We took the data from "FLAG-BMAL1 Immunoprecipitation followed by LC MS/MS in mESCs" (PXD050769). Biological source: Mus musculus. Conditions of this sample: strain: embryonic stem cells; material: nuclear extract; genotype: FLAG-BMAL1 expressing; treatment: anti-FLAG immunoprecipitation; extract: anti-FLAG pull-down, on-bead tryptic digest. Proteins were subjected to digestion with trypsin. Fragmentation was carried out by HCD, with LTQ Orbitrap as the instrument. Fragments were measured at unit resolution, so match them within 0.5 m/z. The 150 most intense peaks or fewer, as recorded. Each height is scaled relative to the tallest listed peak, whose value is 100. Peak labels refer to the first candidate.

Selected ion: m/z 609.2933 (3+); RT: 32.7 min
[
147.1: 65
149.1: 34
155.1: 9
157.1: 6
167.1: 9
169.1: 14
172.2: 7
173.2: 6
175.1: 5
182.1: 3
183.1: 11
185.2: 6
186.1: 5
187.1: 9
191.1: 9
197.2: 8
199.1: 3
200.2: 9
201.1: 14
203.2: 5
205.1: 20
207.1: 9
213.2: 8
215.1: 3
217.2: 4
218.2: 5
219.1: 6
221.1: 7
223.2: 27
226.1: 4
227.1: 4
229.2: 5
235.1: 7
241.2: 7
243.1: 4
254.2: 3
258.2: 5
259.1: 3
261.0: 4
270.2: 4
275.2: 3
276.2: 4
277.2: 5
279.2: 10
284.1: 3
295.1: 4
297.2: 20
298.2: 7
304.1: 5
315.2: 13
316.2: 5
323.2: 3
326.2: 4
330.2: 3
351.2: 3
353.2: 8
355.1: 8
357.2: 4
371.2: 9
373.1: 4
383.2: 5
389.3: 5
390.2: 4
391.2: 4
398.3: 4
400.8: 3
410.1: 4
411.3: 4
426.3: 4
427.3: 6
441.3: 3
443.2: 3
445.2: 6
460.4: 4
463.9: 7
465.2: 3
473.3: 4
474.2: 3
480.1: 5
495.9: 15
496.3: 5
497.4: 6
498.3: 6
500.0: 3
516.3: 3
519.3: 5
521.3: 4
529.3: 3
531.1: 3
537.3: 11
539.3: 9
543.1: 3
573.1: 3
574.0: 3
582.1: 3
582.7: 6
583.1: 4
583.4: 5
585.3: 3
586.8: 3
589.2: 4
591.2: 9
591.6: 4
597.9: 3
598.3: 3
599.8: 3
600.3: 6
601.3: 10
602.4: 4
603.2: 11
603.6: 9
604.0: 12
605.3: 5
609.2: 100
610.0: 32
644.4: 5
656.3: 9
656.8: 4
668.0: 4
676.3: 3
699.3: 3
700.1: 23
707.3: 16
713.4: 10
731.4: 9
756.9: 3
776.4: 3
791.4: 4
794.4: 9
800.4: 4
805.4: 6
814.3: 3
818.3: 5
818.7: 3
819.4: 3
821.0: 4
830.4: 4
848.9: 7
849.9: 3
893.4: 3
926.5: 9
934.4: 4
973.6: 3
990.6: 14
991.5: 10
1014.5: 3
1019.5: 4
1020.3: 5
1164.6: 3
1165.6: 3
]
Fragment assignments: [(147.1, "y1+"), (700.1, "y12++"), (297.2, "b3-H2O+"), (495.9, "y8++"), (990.6, "y8+"), (315.2, "b3+"), (183.1, "b2-NH3+"), (991.5, "y8+ isotope"), (656.3, "y11++"), (603.6, "p-H2O+++"), (200.2, "b2+"), (794.4, "y6+"), (731.4, "b7-H2O+"), (539.3, "y9++"), (172.2, "a2+"), (497.4, "b5-H2O+"), (582.7, "y10++"), (276.2, "y2+"), (1164.6, "y10+"), (1165.6, "y10+ isotope")]
Putative IDs:
* QADLSFSSPVEM[Oxidation]KNEK | 0.98
Elemental formula: C77H124N20O29S
Calculated mass: 1824.8564 Da
Protein's organism: Mus musculus
Observed mass: 1824.858 Da
Order not shown by the fragments: Q1-A2, P9-V10, E11-N14